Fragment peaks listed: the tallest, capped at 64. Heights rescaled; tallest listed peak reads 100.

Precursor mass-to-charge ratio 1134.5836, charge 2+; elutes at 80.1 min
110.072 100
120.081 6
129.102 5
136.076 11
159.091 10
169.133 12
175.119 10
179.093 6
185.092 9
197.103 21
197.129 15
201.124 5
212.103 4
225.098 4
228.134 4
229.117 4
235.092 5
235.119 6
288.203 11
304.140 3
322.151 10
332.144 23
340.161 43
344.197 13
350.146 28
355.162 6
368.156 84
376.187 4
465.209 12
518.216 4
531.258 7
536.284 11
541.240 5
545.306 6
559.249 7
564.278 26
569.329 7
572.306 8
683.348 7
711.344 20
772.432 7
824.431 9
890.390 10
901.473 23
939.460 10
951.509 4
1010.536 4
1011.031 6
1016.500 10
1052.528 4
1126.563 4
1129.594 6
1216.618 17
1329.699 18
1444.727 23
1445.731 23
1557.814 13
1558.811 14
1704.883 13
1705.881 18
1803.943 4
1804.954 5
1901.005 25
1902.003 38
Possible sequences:
- (+42.01)-TSHPVFIDLSLDEQVQELR, probability 99%
Modified residues: acetylation on the N-terminus | Calculated mass: 2267.1434 Da | Intensity explained: 85% | Bonds covered: 14 of 18 | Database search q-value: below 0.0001 | Protein's organism: Drosophila melanogaster
Interpreted peaks:
175.119 y1
288.203 y2
545.306 y4
772.432 y6
901.473 y7
1016.500 y8
1129.594 y9
1216.618 y10
1329.699 y11
1444.727 y12
1557.814 y13
1704.883 y14
1803.943 y15
1901.005 y16
368.156 b3
465.209 b4
564.278 b5
711.344 b6
824.431 b7
939.460 b8
1010.536 y17-H2O++
1011.031 y17-NH3++
350.146 b3-H2O
340.161 a3
536.284 a5
683.348 a6
169.133 PV-CO internal
197.103 SH-CO internal
197.129 PV internal
201.124 LS internal
225.098 SH internal
228.134 QV internal
229.117 ID internal
235.119 HP internal
304.140 SHP-H2O internal
322.151 SHP internal
344.197 PVF internal
376.187 FID internal
572.306 PVFID internal
110.072 imm(H)
120.081 imm(F)
1445.731 y12 13C
1558.811 y13 13C
1705.881 y14 13C
1804.954 y15 13C
1902.003 y16 13C

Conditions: Derived from Drosophila melanogaster. Protease: trypsin. Acquisition details: instrument Q Exactive, fragmentation HCD.